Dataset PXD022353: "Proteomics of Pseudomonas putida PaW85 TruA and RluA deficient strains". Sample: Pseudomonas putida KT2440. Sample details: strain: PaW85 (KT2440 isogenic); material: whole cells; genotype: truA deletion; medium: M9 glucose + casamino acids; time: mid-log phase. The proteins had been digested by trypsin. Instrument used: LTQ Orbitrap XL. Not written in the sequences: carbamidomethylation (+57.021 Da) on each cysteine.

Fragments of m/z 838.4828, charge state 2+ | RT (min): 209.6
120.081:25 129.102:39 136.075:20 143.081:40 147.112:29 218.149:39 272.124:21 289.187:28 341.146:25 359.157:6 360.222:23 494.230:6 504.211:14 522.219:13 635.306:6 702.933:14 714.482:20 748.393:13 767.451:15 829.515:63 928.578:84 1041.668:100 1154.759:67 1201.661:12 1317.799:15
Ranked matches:
- AAESYLLVDKLLAAAK	0.99
Monoisotopic mass: 1674.9556 Da
Error: -2.7 ppm
Backbone bonds with an ion: 12 of 15
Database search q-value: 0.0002
Protein: Biotin carboxylase (mccA, Q88FM2)
Protein's organism: Pseudomonas putida
Neutral mass: 1674.951 Da
What each peak is: 129.10 y1-H2O, 136.08 imm Y, 143.08 b2, 147.11 y1, 218.15 y2, 272.12 b3, 289.19 y3, 341.15 b4-H2O, 359.16 b4, 360.22 y4, 504.21 b5-H2O, 522.22 b5, 635.31 b6, 702.93 y13²⁺, 714.48 y7, 748.39 b7, 767.45 y14²⁺, 829.52 y8, 928.58 y9, 1041.67 y10, 1154.76 y11, 1317.80 y12